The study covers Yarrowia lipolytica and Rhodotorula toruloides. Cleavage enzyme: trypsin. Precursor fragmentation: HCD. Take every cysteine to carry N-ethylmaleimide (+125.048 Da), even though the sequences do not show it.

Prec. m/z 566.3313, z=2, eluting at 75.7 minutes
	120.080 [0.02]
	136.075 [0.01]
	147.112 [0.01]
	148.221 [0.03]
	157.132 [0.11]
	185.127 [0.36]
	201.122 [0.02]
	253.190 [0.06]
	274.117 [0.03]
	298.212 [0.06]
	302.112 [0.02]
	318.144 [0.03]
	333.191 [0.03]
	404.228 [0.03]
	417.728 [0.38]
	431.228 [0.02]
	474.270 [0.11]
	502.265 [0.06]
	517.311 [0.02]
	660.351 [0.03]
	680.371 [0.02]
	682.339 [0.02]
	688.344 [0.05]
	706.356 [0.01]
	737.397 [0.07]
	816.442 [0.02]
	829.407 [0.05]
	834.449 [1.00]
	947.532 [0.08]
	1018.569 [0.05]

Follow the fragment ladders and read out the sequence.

Since the precursor at m/z 566.3313 has charge 2+, its neutral mass is 1130.648 Da.

y ladder, read from the C-terminal end, beginning with water plus a proton (19.018):
y1 147.112: +128.094 = K
y2 333.191: +186.079 = W
y3 404.228: +71.037 = A
y4 517.311: +113.083 = L/I
y5 680.371: +163.060 = Y
y6 737.397: +57.026 = G
y7 834.449: +97.052 = P
y8 947.532: +113.083 = L/I
y9 1018.569: +71.037 = A
Step from the last y ion to MH+: 113.09 = L/I

b series read N-terminus first; origin at a proton (1.007):
b2 185.127: +184.120 = a mass that would fit A + L/I
b3 298.212: +113.085 = L/I

The matched peptide is IAIPGYLAWK, calculated mass 1130.649 Da. The ladders do not distinguish L from I.

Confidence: 99%
Labelled peaks: y7 = 834.449 | y7^2+ = 417.728 | b2 = 185.127 | y8^2+ = 474.270 | a2 = 157.132 | y8 = 947.532 | y6 = 737.397 | int PGYLA = 502.265 | b3 = 298.212 | int PGYLAW = 688.344 | y9 = 1018.569 | y3 = 404.228 | int PGY = 318.144 | y2 = 333.191 | int IPGY = 431.228 | y4 = 517.311 | y5 = 680.371 | y1 = 147.112 | imm Y = 136.075